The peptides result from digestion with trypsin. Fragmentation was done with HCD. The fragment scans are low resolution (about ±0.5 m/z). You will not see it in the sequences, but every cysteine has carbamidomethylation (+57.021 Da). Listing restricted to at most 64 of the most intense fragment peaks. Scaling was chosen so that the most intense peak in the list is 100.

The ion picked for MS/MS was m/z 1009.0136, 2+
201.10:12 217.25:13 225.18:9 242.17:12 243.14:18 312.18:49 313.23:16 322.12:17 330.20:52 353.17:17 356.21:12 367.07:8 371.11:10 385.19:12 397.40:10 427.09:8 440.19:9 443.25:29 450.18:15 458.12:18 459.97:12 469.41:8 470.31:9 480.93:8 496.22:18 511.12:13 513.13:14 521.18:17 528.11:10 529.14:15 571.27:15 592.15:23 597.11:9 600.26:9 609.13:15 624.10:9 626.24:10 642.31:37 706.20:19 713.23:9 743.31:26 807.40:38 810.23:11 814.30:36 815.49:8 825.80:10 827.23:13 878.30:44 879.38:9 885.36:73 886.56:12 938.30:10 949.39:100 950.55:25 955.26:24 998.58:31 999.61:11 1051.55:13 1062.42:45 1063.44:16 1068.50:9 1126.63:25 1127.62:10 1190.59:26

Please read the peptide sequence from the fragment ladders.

The neutral mass is 2016.013 Da for the 2+ precursor at m/z 1009.0136.

y ladder (C-terminus first), start = water + proton (19.018):
y2 322.12: +303.10 = possibly F + R, or M(+15.99) + R
y3 450.18: +128.06 = K/Q
y4 521.18: +71.00 = A
y5 592.15: +70.97 = A
y6 706.20: +114.05 = N
y7 807.40: +101.20 = T
y8 878.30: +70.90 = A
y9 949.39: +71.09 = A
y10 1062.42: +113.03 = L/I
y11 1190.59: +128.17 = K/Q
Last y ion to MH+: 826.43 = an unresolved gap

Beginning at a proton (1.007), read the b ions from the N-terminus:
b2 201.10: +200.09 = possibly A + E, or L/I + S, or T + V
b3 330.20: +129.10 = E
b4 443.25: +113.05 = L/I
b5 571.27: +128.02 = K/Q
b6 642.31: +71.04 = A
b7 713.23: +70.92 = A
b8 827.23: +114.00 = N
b9 955.26: +128.03 = K/Q
b10 1068.50: +113.24 = L/I

From these steps alone: {200.09}EL(K/Q)AAN(K/Q)LAATNAA(K/Q){303.10}. Each L may be isoleucine.

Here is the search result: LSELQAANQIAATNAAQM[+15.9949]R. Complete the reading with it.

Gap 200.09 -> LS (200.116)
Gap 303.10 -> M[+15.9949]R (303.137)
Calculated mass 2016.006 Da; observed 2016.013 Da.

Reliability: secure, 99%
Fragment matches:
  201.10 b2+
  312.18 b3-H2O+
  322.12 y2+
  330.20 b3+
  443.25 b4+
  450.18 y3+
  521.18 y4+
  571.27 b5+
  592.15 y5+
  642.31 b6+
  706.20 y6+
  713.23 b7+
  807.40 y7+
  810.23 b8-NH3+
  827.23 b8+
  878.30 y8+
  879.38 y8+ M+1
  938.30 b9-NH3+
  949.39 y9+
  950.55 y9+ M+1
  955.26 b9+
  1051.55 b10-NH3+
  1062.42 y10+
  1063.44 y10+ M+1
  1068.50 b10+
  1190.59 y11+